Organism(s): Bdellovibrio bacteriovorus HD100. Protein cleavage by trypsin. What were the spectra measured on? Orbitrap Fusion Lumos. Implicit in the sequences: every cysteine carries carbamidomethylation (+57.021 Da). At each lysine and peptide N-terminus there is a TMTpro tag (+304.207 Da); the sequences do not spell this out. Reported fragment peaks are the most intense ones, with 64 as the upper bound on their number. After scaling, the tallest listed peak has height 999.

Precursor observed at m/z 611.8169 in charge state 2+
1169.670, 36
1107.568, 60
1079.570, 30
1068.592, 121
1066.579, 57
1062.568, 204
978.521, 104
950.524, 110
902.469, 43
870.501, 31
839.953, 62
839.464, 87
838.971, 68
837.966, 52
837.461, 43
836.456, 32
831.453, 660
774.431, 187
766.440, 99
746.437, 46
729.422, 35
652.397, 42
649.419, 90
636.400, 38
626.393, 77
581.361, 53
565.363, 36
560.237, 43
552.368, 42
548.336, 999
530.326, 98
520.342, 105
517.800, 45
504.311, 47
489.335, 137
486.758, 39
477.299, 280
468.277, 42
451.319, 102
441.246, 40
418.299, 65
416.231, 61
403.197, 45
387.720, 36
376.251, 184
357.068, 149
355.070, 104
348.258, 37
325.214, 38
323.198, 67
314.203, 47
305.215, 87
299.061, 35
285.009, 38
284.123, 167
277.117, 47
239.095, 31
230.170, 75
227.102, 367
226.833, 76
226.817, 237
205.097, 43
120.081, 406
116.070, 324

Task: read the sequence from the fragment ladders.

The precursor ion at m/z 611.8169 carries charge 2+, so its neutral mass is 1221.619 Da.

The b-ion series, read from the N-terminus, with a start of 1.007 (one proton):
b1 376.251: +375.244 = A with the terminal +304.21
b2 477.299: +101.048 = T
b3 548.336: +71.037 = A
b5 774.431: +226.095 = a gap that fits E + P (order open)
b6 831.453: +57.022 = G
b7 978.521: +147.068 = F
b8 1107.568: +129.047 = E
Delta mass, final b ion to full peptide (MH+ minus water): 97.05 = P

Sequence with mass gaps: ATA[gap 226.095]GFEP.

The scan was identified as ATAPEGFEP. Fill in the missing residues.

Gap 226.095 -> PE (226.095)
Peptide mass: 1221.620 Da (calculated).

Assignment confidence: 99%
Peak assignments: 116.07 = y1+, 120.08 = F immonium, 205.10 = int. GF, 227.10 = y2-H2O+, 277.12 = int. FE, 284.12 = int. PEG, 305.22 = cleaved tag, 348.26 = a1+, 376.25 = b1+, 477.30 = b2+, 520.34 = a3+, 530.33 = b3-H2O+, 548.34 = b3+, 560.24 = y5-H2O+, 746.44 = a5+, 774.43 = b5+, 831.45 = b6+, 950.52 = a7+, 978.52 = b7+, 1079.57 = a8+, 1107.57 = b8+